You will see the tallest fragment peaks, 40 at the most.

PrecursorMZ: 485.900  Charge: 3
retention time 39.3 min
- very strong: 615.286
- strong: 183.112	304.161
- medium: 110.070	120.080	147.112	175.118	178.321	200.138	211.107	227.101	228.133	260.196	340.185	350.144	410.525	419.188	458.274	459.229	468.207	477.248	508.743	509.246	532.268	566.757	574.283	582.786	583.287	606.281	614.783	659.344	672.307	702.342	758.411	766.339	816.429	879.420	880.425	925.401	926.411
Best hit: LNPDHLSM[+15.9949]LDER
Probability: 99%
Other candidates: none found
PTMs: oxidation on M8
Molecular formula: C60H98N18O22S
Neutral mass: 1454.678 Da
Labelled peaks: Imm-H at 110.070; y1 at 175.118; a2 at 200.138; b2-NH3 at 211.107; b2 at 228.133; y2 at 304.161; int. PDH at 350.144; y3 at 419.188; y8++ at 508.743; y4 at 532.268; y10-CH4SO++ at 582.786; y10++ at 614.783; y6-CH4SO at 702.342; y6 at 766.339; y7 at 879.420

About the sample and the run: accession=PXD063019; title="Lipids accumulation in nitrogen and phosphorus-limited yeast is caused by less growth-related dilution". Species in the dataset: Yarrowia lipolytica and Rhodotorula toruloides. Protease: trypsin. Frag. method: HCD.